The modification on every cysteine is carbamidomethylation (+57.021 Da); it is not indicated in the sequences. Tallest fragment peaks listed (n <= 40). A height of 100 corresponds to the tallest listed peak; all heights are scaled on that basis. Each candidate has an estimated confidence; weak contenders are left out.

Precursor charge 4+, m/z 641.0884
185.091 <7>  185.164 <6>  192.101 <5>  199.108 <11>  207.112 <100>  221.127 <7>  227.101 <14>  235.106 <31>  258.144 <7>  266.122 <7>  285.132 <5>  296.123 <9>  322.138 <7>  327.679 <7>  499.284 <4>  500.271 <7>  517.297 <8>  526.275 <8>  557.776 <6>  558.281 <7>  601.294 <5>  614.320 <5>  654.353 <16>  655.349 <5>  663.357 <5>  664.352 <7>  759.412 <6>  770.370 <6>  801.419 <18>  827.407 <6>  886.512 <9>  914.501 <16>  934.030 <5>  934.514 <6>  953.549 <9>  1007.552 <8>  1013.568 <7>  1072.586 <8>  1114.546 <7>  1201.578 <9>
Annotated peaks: 517.30: y4+, 654.35: y5+, 327.68: y5++, 801.42: y6+, 914.50: y7+, 1013.57: y8+, 934.03: y15++, 1007.55: y16++, 235.11: b2+, 322.14: b3+, 258.14: y2-H2O+, 499.28: y4-H2O+, 500.27: y4-NH3+, 207.11: a2+, 185.09: internal SP, 199.11: internal PE-CO, 227.10: internal PE, 266.12: internal HQ, 285.13: internal FH, 526.28: internal IFHQ, 601.29: internal PEFLN
Top hit: SFSPEFLNRIDEIVIFHQLEK
Probability: 90%
PTMs: none
Molecular formula: C119H181N29O34
Monoisotopic mass: 2560.3326 Da
Precursor mass error: -3.2 ppm
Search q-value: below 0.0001
Species: Nitrospira moscoviensis
Measured neutral mass: 2560.324 Da
Order not shown by the fragments: S1-F2, P4-E5, L7-I13, Q18-K21

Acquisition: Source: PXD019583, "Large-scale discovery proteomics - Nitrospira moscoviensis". The biological material was derived from Nitrospira moscoviensis. Sample details: run type: fraction series; strain: M-1; genome: NZ_CP011801.1; material: cells; medium: NOB mineral salts medium with nitrite; setting: membrane bioreactor, steady state; extract: soluble protein fraction, high pH reversed-phase fractionated; fraction: high pH fraction 8. Enzyme used for proteolysis: trypsin. The spectra were recorded on Q Exactive.